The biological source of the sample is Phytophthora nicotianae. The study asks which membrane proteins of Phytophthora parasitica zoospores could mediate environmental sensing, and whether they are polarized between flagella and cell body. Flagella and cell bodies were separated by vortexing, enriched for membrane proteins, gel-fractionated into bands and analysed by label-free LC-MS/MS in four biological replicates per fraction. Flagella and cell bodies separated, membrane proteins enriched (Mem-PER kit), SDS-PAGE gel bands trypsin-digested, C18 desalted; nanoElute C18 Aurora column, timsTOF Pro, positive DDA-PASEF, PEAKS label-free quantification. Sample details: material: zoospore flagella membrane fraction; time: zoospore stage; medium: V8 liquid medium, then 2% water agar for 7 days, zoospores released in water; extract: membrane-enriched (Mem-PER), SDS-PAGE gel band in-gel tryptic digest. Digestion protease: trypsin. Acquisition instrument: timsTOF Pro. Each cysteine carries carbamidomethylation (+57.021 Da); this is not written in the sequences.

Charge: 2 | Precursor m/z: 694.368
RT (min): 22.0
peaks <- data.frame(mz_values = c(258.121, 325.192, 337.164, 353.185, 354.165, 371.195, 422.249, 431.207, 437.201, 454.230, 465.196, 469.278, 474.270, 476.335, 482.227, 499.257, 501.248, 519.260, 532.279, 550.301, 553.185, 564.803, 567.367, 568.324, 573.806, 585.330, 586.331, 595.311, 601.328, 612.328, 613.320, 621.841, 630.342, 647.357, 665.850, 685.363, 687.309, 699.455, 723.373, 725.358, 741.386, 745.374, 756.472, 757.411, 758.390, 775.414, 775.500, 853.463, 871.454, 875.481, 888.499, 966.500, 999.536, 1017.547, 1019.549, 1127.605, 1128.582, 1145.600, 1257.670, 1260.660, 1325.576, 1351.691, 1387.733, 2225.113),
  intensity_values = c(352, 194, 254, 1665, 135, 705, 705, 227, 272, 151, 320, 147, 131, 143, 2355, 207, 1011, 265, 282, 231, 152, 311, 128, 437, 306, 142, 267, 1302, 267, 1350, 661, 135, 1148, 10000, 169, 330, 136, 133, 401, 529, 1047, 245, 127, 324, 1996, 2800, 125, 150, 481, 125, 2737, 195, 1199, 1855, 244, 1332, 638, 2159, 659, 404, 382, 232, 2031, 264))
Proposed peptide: ELQELQPQFQK
Chance of being right: 99%
Modified residues: none | Formula: C62H98N16O20 | Measured neutral mass: 1386.721 Da | Order not shown by the fragments: E1-L2, F9-K11
What each peak is: 647.36: y5, 775.41: y6, 888.50: y7, 482.23: b4-H2O, 1145.60: y9, 1387.73: p, 758.39: y6-NH3, 1017.55: y8, 353.19: b3-H2O, 1127.61: y9-H2O, 595.31: b5-H2O, 999.54: y8-H2O, 741.39: b6, 501.25: internal-QPQF, 371.20: b3, 422.25: y3, 613.32: b5, 1128.58: y9-NH3, 723.37: b6-H2O, 685.36: p-H2O²⁺, 550.30: y4, 499.26: internal-QELQ, 966.50: b8, 585.33: a5, 354.17: b3-NH3